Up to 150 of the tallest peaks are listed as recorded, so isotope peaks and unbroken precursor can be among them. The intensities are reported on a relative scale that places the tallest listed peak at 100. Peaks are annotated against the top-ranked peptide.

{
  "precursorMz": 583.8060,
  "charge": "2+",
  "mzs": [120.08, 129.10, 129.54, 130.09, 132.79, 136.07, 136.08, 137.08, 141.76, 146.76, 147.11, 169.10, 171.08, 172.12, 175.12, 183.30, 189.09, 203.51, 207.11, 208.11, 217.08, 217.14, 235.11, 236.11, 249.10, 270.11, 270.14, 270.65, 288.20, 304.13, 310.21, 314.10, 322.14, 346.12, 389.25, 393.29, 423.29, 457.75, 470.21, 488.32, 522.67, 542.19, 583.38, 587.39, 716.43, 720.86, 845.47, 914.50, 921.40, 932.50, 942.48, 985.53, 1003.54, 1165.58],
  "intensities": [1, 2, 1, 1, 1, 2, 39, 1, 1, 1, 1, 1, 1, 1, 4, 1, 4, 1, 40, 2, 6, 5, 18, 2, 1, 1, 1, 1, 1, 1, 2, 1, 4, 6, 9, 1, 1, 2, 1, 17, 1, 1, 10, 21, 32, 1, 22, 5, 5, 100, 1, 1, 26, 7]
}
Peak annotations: 175.12 = y1 +R | 288.20 = y2 +L | 389.25 = y3 +T | 488.32 = y4 +V | 587.39 = y5 +V | 716.43 = y6 +E | 845.47 = y7 +E | 932.50 = y8 +S | 1003.54 = y9 +A | 235.11 = b2 +YA | 322.14 = b3 +S | 914.50 = y8-H2O | 457.75 = y8-H2O^2+ | 985.53 = y9-H2O | 304.13 = b3-H2O | 207.11 = a2 | 189.09 = int SE-CO | 217.08 = int SE | 346.12 = int SEE | 136.08 = imm(Y) | 137.08 = imm(Y) isotope | 208.11 = a2 isotope | 236.11 = b2 isotope
Call: YASEEVVTLR
ID confidence: near certain
Alternative assignments: none found
Modifications: none
Elemental formula: C51H83N13O18
Precursor error: -0.4 ppm
Neutral mass: 1165.597 Da
Order not fixed by the main ion series: none

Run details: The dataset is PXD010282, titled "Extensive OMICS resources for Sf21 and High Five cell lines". The study covers Spodoptera frugiperda and Trichoplusia ni. The digest was prepared with trypsin. Fragment peaks have been charge-reduced to 1+ wherever their charge could be determined.